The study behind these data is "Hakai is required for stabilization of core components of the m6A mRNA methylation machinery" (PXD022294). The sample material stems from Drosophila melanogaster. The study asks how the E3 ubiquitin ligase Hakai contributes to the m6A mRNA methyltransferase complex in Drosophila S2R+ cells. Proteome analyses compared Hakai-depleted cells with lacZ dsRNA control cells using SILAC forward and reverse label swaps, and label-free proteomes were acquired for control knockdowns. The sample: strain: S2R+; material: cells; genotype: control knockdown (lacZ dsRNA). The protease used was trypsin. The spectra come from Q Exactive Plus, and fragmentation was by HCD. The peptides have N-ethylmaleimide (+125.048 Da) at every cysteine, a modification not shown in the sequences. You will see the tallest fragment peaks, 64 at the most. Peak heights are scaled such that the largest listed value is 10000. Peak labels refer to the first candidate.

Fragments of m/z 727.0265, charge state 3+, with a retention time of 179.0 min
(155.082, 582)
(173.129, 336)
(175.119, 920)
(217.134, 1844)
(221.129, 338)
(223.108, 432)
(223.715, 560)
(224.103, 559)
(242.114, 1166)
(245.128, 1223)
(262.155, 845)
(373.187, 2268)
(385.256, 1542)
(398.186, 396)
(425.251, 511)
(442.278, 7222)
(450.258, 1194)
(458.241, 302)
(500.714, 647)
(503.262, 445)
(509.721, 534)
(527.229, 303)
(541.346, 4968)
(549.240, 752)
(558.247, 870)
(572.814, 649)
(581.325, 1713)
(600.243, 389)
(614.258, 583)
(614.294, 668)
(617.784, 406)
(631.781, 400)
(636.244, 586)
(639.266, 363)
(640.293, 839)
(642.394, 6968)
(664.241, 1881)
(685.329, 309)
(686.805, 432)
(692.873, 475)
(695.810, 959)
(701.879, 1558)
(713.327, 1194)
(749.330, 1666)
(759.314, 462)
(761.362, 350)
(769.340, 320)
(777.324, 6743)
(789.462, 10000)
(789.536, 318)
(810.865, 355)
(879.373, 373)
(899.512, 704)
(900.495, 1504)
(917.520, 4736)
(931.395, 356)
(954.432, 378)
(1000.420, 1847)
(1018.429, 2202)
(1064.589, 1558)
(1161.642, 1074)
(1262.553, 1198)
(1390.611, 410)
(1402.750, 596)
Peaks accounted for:
PG internal 155.08
y(1) 175.12
PF-CO internal 217.13
a(2) 223.11
PGS-H2O internal 224.10
PGS internal 242.11
PF internal 245.13
PFQ internal 373.19
y(3) 385.26
M[Oxidation]HI internal 398.19
y(4)-NH3 425.25
y(4) 442.28
y(8)-H2O²⁺ 450.26
b(9)-H2O²⁺ 500.71
b(9)²⁺ 509.72
EM[Oxidation]HI internal 527.23
y(5) 541.35
b(10)-H2O²⁺ 549.24
b(10)²⁺ 558.25
y(10)-NH3²⁺ 572.81
y(10)²⁺ 581.33
b(5)-CH4SO 600.24
PGSPFQ internal 614.29
b(11)²⁺ 631.78
a(5) 636.24
y(6) 642.39
b(5) 664.24
b(12)-H2O²⁺ 686.81
y(13)-H2O²⁺ 692.87
b(12)²⁺ 695.81
y(13)²⁺ 701.88
b(6)-CH4SO 713.33
a(6) 749.33
b(6)-H2O 759.31
b(13)²⁺ 769.34
b(6) 777.32
y(7) 789.46
b(14)-H2O²⁺ 810.87
y(8)-H2O 899.51
y(8)-NH3 900.50
y(8) 917.52
b(8) 931.40
b(9)-CH4SO 954.43
b(9)-H2O 1000.42
b(9) 1018.43
y(9) 1064.59
y(10) 1161.64
b(11) 1262.55
b(12) 1390.61
y(13) 1402.75
ID: YSEM[Oxidation]HIPGSPFQFTVGPLR [near certain]
Chemical formula: C100H147N25O28S | Theoretical neutral mass: 2178.0568 Da | Error: +0.4 ppm | Bonds covered: 12 of 18 | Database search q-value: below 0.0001 | Neutral mass: 2178.058 Da | Residues whose order the peaks leave open: Y1-H5, P7-G8, P17-L18